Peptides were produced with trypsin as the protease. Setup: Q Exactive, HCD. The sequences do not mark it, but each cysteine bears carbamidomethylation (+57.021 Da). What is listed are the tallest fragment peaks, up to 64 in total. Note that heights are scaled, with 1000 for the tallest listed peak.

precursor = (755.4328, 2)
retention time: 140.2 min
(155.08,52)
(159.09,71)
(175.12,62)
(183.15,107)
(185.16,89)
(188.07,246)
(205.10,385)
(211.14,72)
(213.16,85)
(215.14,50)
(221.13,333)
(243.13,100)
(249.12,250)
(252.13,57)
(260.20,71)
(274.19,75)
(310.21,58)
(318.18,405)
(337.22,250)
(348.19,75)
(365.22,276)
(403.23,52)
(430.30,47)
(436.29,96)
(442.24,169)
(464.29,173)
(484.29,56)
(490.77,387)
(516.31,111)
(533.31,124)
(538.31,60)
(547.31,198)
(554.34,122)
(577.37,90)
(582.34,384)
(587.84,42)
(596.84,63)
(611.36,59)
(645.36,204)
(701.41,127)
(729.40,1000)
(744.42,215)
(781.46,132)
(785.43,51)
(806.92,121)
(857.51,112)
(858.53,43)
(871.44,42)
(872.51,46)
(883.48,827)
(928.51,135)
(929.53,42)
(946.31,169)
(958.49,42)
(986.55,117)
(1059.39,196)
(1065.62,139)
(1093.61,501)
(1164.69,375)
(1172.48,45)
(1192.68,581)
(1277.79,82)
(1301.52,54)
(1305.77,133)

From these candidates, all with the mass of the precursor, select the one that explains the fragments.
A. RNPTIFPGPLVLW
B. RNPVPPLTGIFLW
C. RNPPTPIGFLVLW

A, sequence RNPTIFPGPLVLW.

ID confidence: 0.99
Labelled peaks: y1 (205.10) | y2 (318.18) | y7 (781.46) | b5 (582.34) | b6 (729.40) | b8 (883.48) | b8++ (442.24) | b9++ (490.77) | b10 (1093.61) | b10++ (547.31) | b11 (1192.68) | b11++ (596.84) | b12 (1305.77) | b10-H2O++ (538.31) | b11-H2O++ (587.84) | a5 (554.34) | a6 (701.41) | a10 (1065.62) | a11 (1164.69) | int PG (155.08) | int PL-CO (183.15) | int LV-CO (185.16) | int PL (211.14) | int LV (213.16) | int TI (215.14) | int PGP (252.13) | int PLV (310.21) | int PGPL (365.22) | int PGPLV (464.29) | int PGPLVL (577.37) | imm W (159.09)